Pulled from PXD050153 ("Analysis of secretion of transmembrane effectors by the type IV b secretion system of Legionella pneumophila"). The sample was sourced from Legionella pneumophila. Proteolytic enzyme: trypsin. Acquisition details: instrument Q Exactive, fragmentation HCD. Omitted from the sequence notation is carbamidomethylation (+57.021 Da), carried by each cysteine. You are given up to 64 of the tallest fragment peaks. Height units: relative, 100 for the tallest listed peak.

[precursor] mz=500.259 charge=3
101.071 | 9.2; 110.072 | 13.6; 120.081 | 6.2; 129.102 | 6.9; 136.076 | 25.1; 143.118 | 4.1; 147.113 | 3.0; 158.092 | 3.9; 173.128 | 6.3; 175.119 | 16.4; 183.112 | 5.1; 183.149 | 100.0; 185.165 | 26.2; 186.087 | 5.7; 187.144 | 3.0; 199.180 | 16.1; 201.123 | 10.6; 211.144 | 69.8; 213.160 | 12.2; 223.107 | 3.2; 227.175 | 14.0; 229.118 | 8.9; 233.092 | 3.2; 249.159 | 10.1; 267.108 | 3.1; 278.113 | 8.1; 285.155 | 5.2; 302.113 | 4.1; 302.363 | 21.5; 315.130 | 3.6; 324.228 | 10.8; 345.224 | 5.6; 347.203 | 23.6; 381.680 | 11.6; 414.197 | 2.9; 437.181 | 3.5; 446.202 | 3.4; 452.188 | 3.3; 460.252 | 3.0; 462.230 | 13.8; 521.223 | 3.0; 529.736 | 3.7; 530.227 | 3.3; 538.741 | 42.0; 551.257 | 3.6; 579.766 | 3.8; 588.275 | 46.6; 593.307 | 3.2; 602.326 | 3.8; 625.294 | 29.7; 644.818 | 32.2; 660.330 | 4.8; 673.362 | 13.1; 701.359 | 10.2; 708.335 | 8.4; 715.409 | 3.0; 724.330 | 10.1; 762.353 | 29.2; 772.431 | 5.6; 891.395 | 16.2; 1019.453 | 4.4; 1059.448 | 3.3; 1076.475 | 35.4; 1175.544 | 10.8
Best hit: PLIVGQEHYDTAR, 99%
PTMs: none
Calculated mass: 1497.7576 Da
Matched intensity: 80%
Backbone bonds with an ion: 11 of 12
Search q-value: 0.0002
Organism: Legionella pneumophila
Specificity: one end was not made by the enzyme
Annotated peaks: 101.071 imm. Q | 110.072 imm. H | 136.076 imm. Y | 158.092 y1-NH3 | 175.119 y1 | 183.149 a2 | 185.165 internal IV-CO | 186.087 internal GQ | 199.180 internal LI-CO | 211.144 b2 | 213.160 internal IV | 223.107 y4-NH3 2+ | 227.175 internal LI | 267.108 internal EH | 285.155 internal VGQ | 315.130 internal GQE | 324.228 b3 | 347.203 y3 | 381.680 y6 2+ | 414.197 internal VGQE | 446.202 y7 2+ | 452.188 internal GQEH | 462.230 y4 | 529.736 y9-H2O 2+ | 530.227 y9-NH3 2+ | 538.741 y9 2+ | 579.766 y10-NH3 2+ | 588.275 y10 2+ | 625.294 y5 | 644.818 y11 2+ | 701.359 y12 2+ | 762.353 y6 | 891.395 y7 | 1019.453 y8 | 1059.448 y9-NH3 | 1076.475 y9 | 1175.544 y10